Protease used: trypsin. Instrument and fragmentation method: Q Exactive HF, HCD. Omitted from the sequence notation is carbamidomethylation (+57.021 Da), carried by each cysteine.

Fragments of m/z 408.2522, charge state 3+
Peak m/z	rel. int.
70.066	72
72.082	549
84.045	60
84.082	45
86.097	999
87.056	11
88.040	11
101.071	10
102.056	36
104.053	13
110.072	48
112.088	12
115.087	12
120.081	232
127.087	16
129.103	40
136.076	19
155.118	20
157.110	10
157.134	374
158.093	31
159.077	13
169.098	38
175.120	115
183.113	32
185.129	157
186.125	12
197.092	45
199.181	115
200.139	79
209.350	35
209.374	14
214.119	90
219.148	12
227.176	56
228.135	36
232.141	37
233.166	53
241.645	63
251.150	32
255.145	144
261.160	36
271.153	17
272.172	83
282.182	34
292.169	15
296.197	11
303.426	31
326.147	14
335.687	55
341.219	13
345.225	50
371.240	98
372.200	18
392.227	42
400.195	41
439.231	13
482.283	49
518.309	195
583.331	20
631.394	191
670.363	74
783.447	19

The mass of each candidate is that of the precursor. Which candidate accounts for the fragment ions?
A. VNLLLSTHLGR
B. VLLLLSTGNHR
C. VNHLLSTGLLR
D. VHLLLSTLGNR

Choice A, VNLLLSTHLGR. Ion types: b and y; matched: 12 for A, 1 for B, 2 for C and 1 for D.

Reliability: high, 99%
Fragment matches: 72.082 = immonium V, 86.097 = immonium L/I, 87.056 = immonium N, 110.072 = immonium H, 112.088 = immonium R-NH3, 158.093 = y1-NH3, 175.120 = y1, 186.125 = a2, 197.092 = b2-NH3, 199.181 = LL-CO internal, 200.139 = NL-CO internal, 214.119 = b2, 227.176 = LL internal, 228.135 = NL internal, 232.141 = y2, 241.645 = y4²⁺, 251.150 = HL internal, 292.169 = y5²⁺, 326.147 = STH internal, 335.687 = y6²⁺, 341.219 = NLL internal, 345.225 = y3, 392.227 = y7²⁺, 439.231 = LSTH internal, 482.283 = y4, 583.331 = y5, 670.363 = y6, 783.447 = y7